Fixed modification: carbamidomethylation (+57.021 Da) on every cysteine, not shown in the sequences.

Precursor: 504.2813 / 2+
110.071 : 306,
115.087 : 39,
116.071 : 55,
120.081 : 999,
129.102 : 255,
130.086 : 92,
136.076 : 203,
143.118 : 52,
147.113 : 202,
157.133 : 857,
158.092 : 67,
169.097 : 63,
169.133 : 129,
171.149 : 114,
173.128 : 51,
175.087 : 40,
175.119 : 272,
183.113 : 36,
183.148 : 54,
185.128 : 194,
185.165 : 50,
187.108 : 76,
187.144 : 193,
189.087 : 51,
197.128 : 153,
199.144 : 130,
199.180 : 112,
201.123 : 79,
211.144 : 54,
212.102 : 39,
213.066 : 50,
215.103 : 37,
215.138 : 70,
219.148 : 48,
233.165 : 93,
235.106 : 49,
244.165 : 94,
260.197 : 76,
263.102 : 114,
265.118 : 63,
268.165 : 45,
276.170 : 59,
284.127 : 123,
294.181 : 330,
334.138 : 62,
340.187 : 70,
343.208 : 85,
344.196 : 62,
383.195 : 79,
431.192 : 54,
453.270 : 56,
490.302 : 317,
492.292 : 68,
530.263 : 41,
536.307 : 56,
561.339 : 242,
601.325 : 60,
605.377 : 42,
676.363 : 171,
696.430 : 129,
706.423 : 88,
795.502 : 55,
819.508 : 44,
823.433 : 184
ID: ALFDAPVFK
Estimated probability: 99%
Modifications: none
Formula: C50H74N10O12
Theoretical neutral mass: 1006.5488 Da
Error: -0.7 ppm
Explained intensity: 56%
Bonds covered: 6 of 8
Measured neutral mass: 1006.548 Da
Termini: one end was not made by the enzyme
Residues whose order the peaks leave open: A1-L2, P6-V7
Explained peaks: 120.08 immonium F | 129.10 y(1)-H2O | 130.09 y(1)-NH3 | 147.11 y(1) | 157.13 a(2) | 169.10 internal AP | 169.13 internal PV-CO | 185.13 b(2) | 197.13 internal PV | 235.11 internal FD-CO | 263.10 internal FD | 268.17 internal APV | 276.17 y(2)-H2O | 294.18 y(2) | 334.14 internal FDA | 344.20 internal PVF | 431.19 internal FDAP | 490.30 y(4) | 561.34 y(5) | 676.36 y(6) | 823.43 y(7)

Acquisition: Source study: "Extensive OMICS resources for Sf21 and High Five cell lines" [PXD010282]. Species in the dataset: Spodoptera frugiperda and Trichoplusia ni. Sample details: strain: Sf21; material: cells; extract: tryptic peptides, high pH reversed-phase prefractionated; method: MaxQuant Andromeda peak list, HCD FTMS. Protease used: trypsin. Fragments with a clear isotope pattern were recalculated as singly charged ions.